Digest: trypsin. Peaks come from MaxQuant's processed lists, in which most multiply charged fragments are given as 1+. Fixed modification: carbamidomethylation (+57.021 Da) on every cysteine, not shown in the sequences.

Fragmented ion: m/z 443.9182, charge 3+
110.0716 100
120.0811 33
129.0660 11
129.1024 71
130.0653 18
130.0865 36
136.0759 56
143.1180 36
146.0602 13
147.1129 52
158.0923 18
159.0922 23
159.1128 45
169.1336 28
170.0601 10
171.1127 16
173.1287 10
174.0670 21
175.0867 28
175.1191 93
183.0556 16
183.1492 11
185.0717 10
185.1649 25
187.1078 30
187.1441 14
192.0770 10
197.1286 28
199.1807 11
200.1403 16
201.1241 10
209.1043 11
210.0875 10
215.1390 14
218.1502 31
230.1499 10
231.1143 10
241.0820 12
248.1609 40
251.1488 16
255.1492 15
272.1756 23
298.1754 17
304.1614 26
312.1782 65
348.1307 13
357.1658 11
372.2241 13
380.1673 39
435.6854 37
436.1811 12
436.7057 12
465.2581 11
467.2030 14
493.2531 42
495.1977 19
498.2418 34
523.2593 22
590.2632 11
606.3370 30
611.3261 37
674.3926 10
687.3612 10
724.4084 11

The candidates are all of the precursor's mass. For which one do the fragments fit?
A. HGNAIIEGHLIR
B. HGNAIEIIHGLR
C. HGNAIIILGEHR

Answer: C

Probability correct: 99%
Ions assigned: imm(H) (110.0716); y1-NH3 (158.0923); y1 (175.1191); y2 (312.1782); b4 (380.1673); a5 (465.2581); b5 (493.2531); y4 (498.2418); b6 (606.3370); y5 (611.3261); y6 (724.4084)